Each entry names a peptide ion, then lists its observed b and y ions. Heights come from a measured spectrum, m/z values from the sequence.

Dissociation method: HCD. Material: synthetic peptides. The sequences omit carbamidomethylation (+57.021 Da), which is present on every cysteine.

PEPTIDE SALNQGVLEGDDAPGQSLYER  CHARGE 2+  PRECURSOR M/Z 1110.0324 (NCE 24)
175.119 15 y1
304.162 8 y2
386.203 21 b4
467.225 17 y3
514.262 19 b5
571.283 8 b6
580.309 8 y4
667.341 19 y5
670.352 41 b7
783.436 21 b8
795.400 4 y6
852.421 5 y7
853.405 2 y16^2
912.479 23 b9
917.434 20 y17^2
949.474 100 y8
969.500 4 b10
974.456 6 y18^2
1020.511 27 y9
1066.516 3 y20^2
1084.527 6 b11
1135.538 16 y10
1199.554 8 b12
1250.565 11 y11
1270.591 26 b13
1307.586 66 y12
1436.629 41 y13
1549.713 57 y14
1552.724 3 b16
1648.781 7 y15
1705.803 31 y16
1833.861 4 y17

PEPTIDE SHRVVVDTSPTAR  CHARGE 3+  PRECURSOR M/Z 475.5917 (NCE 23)
175.119 3 y1
191.103 1 b3^2
222.632 55 y4^2
225.098 8 b2
240.638 5 b4^2
246.156 2 y2
266.148 17 y5^2
290.172 49 b5^2
316.672 6 y6^2
339.706 52 b6^2
347.204 6 y3
374.185 3 y7^2
381.199 2 b3
397.219 73 b7^2
423.719 3 y8^2
444.257 100 y4
447.743 54 b8^2
473.254 11 y9^2
480.268 4 b4
491.259 37 b9^2
531.289 25 y5
539.786 1 b10^2
579.336 12 b5
590.309 1 b11^2
600.838 8 y11^2
625.828 1 b12^2
632.336 16 y6
669.368 1 y12^2
678.405 6 b6
747.363 17 y7
793.432 8 b7
846.432 6 y8
894.479 4 b8
945.500 1 y9
981.511 5 b9

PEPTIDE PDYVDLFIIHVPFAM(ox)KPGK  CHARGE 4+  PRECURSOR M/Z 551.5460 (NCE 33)
147.113 8 y1
204.134 4 y2
213.087 40 b2
301.187 41 y3
376.150 28 b3
376.539 10 y10^3
414.234 13 y11^3
429.282 8 y4
446.241 29 y8^2
451.929 6 y12^3
475.219 17 b4
495.776 5 y9^2
564.305 25 y10^2
576.317 12 y5
590.246 75 b5
607.316 21 b10^2
620.847 20 y11^2
647.354 24 y6
656.850 19 b11^2
677.389 34 y12^2
703.330 37 b6
750.923 24 y13^2
794.423 8 y7
807.465 9 y14^2
850.398 24 b7
864.979 21 y15^2
891.476 100 y8
914.513 9 y16^2
963.482 6 b8
990.544 19 y9
1127.603 8 y10

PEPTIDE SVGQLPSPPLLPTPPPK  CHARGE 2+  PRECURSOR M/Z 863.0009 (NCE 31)
147.113 1 y1
187.108 30 b2
244.129 3 b3
244.166 3 y2
341.218 10 y3
372.188 29 b4
438.271 48 y4
480.300 2 y9^2
485.272 14 b5
528.826 38 y10^2
539.319 1 y5
620.869 4 y12^2
636.372 24 y6
669.357 1 b7
677.411 4 y13^2
749.456 4 y7
959.592 7 y9
1056.645 40 y10
1089.630 2 b11
1143.677 9 y11
1240.730 100 y12
1353.814 4 y13

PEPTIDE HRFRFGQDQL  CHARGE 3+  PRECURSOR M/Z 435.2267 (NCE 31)
132.102 18 y1
147.587 1 b2^2
294.167 3 b2
299.172 4 b4^2
401.217 11 b6^2
465.246 16 b7^2
522.760 100 b8^2
586.789 14 b9^2

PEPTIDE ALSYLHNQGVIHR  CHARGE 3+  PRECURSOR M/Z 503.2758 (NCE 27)
156.593 1 y2^2
175.119 3 y1
185.128 13 b2
213.135 1 y3^2
262.669 1 y4^2
272.160 2 b3
291.180 1 y5^2
312.178 3 y2
355.209 1 y6^2
400.208 1 b7^2
412.230 1 y7^2
425.262 6 y3
435.224 1 b4
464.238 1 b8^2
480.760 13 y8^2
492.749 1 b9^2
524.330 1 y4
537.302 11 y9^2
542.283 1 b10^2
548.308 1 b5
581.352 4 y5
618.833 9 y10^2
662.349 100 y11^2
667.354 2 b12^2
685.367 1 b6
709.410 2 y6
718.891 5 y12^2
799.410 1 b7
823.453 5 y7
927.468 1 b8
960.512 2 y8
984.490 1 b9
1073.596 1 y9
1083.558 1 b10

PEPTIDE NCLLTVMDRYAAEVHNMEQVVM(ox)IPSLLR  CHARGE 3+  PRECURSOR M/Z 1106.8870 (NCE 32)
175.119 45 y1
275.081 84 b2
288.203 12 y2
388.165 79 b3
501.249 19 b4
585.372 100 y5
698.456 29 y6
769.361 11 b13^2
841.939 22 y14^2
845.491 40 y7
887.424 34 b15^2
891.474 10 y15^2
944.446 55 b16^2
944.560 27 y8
1009.966 20 b17^2
1043.628 32 y9
1074.487 50 b18^2
1138.516 36 b19^2
1171.687 28 y10
1186.614 13 y20^2
1188.051 28 b20^2
1300.729 24 y11
1309.648 13 y22^2
1311.103 17 b22^2
1337.634 11 b11
1408.671 13 b12
1409.706 32 y24^2
1431.770 23 y12
1466.248 12 y25^2
1537.714 53 b13
1545.813 27 y13
1636.782 46 b14

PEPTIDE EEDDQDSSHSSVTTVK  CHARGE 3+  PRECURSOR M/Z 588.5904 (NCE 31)
147.113 22 y1
246.181 11 y2
259.092 9 b2
347.229 4 y3
429.738 17 y8^2
448.277 16 y4
473.254 15 y9^2
516.770 43 y10^2
547.345 5 y5
574.283 100 y11^2
634.377 8 y6
638.312 39 y12^2
695.826 37 y13^2
721.409 20 y7
753.339 93 y14^2
817.861 6 y15^2
858.468 7 y8
1032.532 4 y10

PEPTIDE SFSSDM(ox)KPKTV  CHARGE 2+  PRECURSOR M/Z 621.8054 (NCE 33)
118.086 3 y1
219.134 25 y2
235.108 80 b2
322.140 17 b3
347.229 6 y3
360.210 4 y6^2
417.723 4 y7^2
444.282 41 y4
461.239 10 y8^2
504.755 39 y9^2
512.742 1 b9^2
524.199 6 b5
563.266 12 b10^2
572.377 15 y5
578.289 12 y10^2
671.234 2 b6
719.412 26 y6
799.329 4 b7
834.439 18 y7
896.382 2 b8
921.471 36 y8
1008.503 100 y9
1024.477 7 b9

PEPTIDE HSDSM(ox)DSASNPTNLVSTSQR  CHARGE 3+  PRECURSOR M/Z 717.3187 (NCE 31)
175.119 20 y1
214.082 4 b4^2
225.098 12 b2
303.178 8 y2
340.125 6 b3
388.629 12 b7^2
390.210 19 y3
424.148 5 b8^2
427.157 5 b4
491.257 22 y4
551.796 20 y10^2
574.193 6 b5
578.289 100 y5
623.736 5 b12^2
677.358 90 y6
689.220 12 b6
737.299 30 b14^2
776.252 9 b7
790.442 30 y7
847.289 22 b8
862.399 12 y16^2
904.485 51 y8
934.321 13 b9
1005.532 15 y9
1048.364 44 b10
1102.585 34 y10

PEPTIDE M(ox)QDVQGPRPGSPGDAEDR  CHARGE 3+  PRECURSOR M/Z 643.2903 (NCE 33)
175.119 23 y1
276.101 17 b2
290.146 20 y2
380.167 9 y7^2
391.128 18 b3
490.226 31 y4
500.720 2 y10^2
578.771 2 y11^2
605.253 3 y5
627.297 20 y12^2
633.798 1 b12^2
655.808 94 y13^2
662.274 8 y6
719.823 71 b14^2
719.837 71 y14^2
759.327 13 y7
769.371 65 y15^2
826.885 100 y16^2
846.359 2 y8
890.914 19 y17^2
903.380 2 y9
928.431 2 b8
1000.433 16 y10